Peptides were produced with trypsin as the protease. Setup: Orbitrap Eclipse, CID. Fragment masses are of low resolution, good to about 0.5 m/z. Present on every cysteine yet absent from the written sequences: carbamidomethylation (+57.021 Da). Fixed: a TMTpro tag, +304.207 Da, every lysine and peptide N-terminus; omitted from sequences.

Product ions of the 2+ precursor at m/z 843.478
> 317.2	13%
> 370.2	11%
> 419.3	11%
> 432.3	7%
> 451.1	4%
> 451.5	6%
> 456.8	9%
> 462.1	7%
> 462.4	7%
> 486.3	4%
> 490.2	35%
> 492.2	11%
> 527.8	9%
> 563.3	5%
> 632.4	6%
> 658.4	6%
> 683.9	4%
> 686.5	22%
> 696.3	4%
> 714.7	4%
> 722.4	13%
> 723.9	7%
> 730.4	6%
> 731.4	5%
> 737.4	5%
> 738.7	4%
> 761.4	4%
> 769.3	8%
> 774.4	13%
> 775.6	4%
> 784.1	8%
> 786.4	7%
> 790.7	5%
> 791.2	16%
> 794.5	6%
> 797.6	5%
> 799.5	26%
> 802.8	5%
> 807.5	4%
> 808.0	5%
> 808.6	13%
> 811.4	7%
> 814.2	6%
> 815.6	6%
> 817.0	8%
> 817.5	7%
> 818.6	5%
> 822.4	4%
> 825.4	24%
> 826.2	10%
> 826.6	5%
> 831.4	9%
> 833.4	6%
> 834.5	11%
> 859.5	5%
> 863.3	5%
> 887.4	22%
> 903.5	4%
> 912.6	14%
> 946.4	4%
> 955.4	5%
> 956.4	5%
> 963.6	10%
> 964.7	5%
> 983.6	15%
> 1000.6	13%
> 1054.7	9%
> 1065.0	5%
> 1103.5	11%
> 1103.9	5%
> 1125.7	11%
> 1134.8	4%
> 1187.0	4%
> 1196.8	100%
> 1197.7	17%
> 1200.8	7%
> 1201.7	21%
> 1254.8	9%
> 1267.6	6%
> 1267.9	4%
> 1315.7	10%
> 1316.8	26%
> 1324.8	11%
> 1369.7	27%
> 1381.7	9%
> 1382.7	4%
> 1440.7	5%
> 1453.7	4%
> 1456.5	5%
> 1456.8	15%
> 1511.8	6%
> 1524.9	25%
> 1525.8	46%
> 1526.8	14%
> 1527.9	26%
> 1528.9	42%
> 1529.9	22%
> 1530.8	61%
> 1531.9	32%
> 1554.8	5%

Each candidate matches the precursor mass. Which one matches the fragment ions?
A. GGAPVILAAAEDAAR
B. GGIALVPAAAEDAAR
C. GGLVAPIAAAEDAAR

Answer: A
Matching b and y ions: 21 for A, 16 for B and 17 for C.

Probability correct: 0.99
Explained peaks:
| m/z | ion |
|---|---|
| 1196.8 | y12 |
| 490.2 | b3 |
| 1369.7 | b12 |
| 799.5 | b6 |
| 686.5 | b5 |
| 887.4 | y9 |
| 1197.7 | y12 M+1 |
| 983.6 | b8 |
| 912.6 | b7 |
| 774.4 | y8 |
| 1000.6 | y10 |
| 317.2 | y3 |
| 1125.7 | b10 |
| 419.3 | b2 |
| 1324.8 | y14 |
| 834.5 | prec-18^2 |
| 1054.7 | b9 |
| 1254.8 | b11 |
| 432.3 | y4 |
| 632.4 | y6 |
| 658.4 | a5 |
| 1511.8 | b14 |
| 1440.7 | b13 |